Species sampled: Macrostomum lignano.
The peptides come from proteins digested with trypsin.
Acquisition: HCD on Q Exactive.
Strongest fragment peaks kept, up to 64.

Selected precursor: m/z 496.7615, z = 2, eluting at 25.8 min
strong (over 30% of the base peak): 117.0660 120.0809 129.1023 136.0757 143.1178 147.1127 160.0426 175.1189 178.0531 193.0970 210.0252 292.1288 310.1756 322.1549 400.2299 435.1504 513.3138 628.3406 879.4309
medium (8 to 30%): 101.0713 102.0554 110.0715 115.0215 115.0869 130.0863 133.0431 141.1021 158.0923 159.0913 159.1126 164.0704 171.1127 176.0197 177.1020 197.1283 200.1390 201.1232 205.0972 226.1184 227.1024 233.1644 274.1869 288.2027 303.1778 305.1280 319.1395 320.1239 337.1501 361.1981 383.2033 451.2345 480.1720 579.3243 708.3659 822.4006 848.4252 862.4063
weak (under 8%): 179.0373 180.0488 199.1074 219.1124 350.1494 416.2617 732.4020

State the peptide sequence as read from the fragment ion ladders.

With m/z 496.7615 and charge 2+, the precursor has a neutral mass of 991.508 Da.

y series (read from the C-terminus; start 19.018, water plus a proton):
y1 175.1189: +156.1011 = R
y2 288.2027: +113.0838 = L/I
y3 416.2617: +128.0590 = Q
y4 579.3243: +163.0626 = Y
y5 708.3659: +129.0416 = E
y7 879.4309: +171.0650 = a mass that would fit G + N
Last y -> MH+ (whole peptide): 113.08 = L/I

These singly charged ions give only part of the sequence: L[171.0650 Da]EYQLR. I and L are not distinguished.

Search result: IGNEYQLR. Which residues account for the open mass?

171.0650 = GN (calculated 171.064)
Total: 991.509 Da calculated, 991.508 Da from the precursor.

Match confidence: 0.99
Annotated peaks: imm Q 101.0713, imm E 102.0554, imm Y 136.0757, a2 143.1178, y1-NH3 158.0923, b2 171.1127, y1 175.1189, y2 288.2027, y3 416.2617, y4 579.3243, y5 708.3659, y7-NH3 862.4063, y7 879.4309